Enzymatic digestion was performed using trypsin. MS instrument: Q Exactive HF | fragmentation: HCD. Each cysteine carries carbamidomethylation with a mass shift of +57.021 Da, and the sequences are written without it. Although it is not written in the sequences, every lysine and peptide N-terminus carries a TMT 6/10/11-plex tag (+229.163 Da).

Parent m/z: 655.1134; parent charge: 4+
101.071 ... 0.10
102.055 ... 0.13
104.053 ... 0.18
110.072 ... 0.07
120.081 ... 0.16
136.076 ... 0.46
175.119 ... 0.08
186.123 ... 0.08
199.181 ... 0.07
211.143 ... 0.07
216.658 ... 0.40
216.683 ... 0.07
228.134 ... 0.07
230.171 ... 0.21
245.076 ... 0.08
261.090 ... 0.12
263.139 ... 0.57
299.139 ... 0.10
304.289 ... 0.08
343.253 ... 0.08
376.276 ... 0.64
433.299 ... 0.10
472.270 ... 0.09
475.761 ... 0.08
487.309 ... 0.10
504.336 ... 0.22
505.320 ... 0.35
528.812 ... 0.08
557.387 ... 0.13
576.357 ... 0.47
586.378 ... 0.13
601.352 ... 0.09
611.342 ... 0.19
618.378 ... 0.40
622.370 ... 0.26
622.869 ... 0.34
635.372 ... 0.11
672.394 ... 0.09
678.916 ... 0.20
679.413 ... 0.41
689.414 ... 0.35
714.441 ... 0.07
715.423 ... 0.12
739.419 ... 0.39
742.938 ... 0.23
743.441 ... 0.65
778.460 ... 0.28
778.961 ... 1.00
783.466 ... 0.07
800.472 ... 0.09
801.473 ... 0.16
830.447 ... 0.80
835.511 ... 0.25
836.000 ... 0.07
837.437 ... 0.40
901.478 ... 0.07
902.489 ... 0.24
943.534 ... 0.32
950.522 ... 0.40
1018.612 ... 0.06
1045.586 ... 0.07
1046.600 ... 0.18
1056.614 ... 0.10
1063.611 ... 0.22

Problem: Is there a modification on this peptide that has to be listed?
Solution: Yes. What should be reported: oxidation on M13.

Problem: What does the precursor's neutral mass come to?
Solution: 2616.424 Da, found by subtracting 1.00728 from the m/z and multiplying the difference by 4.

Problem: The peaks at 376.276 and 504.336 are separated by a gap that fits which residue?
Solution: Peak-to-peak difference 128.060; matches glutamine (Q), residue mass 128.059.

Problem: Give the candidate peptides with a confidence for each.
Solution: GLSVEDILNVLGM[+15.9949]ENVANQK
Conf.: 0.99

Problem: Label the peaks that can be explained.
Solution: 830.447 [b6], 376.276 [y1], 618.378 [y3], 689.414 [y4], 943.534 [b7], 504.336 [y2], 230.171 [intact tag], 104.053 [imm. M], 586.378 [b4], 102.055 [imm. E], 715.423 [b5], 1056.614 [b8], 487.309 [b3], 101.071 [imm. Q], 601.352 [y3-NH3], 672.394 [y4-NH3]

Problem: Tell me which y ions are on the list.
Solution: y1, y2, y3 and y4.

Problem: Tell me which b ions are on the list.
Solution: b3, b4, b5, b6, b7 and b8.

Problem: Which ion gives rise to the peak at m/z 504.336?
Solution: Identity of m/z 504.336: y2 - the last 2 residues (QK), charge 1+.